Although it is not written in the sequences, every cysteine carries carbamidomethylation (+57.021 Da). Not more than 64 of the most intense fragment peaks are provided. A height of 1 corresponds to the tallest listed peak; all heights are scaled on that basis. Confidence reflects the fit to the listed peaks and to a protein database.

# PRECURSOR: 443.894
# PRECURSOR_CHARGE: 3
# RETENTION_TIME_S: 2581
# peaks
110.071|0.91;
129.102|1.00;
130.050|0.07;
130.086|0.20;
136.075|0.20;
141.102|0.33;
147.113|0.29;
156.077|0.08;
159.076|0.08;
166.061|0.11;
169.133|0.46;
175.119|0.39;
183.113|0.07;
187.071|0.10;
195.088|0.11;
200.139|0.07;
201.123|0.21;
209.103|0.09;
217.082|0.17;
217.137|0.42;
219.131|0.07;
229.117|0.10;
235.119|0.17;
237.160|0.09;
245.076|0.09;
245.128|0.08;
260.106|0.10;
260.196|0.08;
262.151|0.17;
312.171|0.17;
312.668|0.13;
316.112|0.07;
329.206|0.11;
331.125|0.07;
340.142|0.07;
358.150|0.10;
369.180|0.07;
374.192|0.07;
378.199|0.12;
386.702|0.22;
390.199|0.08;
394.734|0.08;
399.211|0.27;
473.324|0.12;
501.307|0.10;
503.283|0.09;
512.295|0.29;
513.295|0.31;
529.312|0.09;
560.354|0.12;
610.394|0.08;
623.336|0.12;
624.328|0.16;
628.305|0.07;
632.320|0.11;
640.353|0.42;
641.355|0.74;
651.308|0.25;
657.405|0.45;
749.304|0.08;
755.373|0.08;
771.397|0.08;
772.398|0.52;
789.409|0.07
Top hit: VEADEEPSAVRK
Est. probability: 90%
Modified residues: none
Elemental formula: C55H92N16O22
Matched intensity: 22%
Cleavages seen: 5 of 11
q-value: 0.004
From protein: Proliferation marker protein Ki-67 (Mki67, E9PVX6)
Residues: 2791-2802
Measured neutral mass: 1328.660 Da
Order taken from the database: V1-E2, A3-E6, A9-R11
Assignments: 129.102 [y1-H2O], 130.086 [y1-NH3], 147.113 [y1], 201.123 [a2], 229.117 [b2], 237.160 [y4 2+], 329.206 [y6 2+], 473.324 [y4], 560.354 [y5], 657.405 [y6]

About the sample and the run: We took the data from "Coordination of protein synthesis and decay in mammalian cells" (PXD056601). The sample originates from Mus musculus. Digestion was done with trypsin. Measured on Orbitrap Exploris 480 (HCD).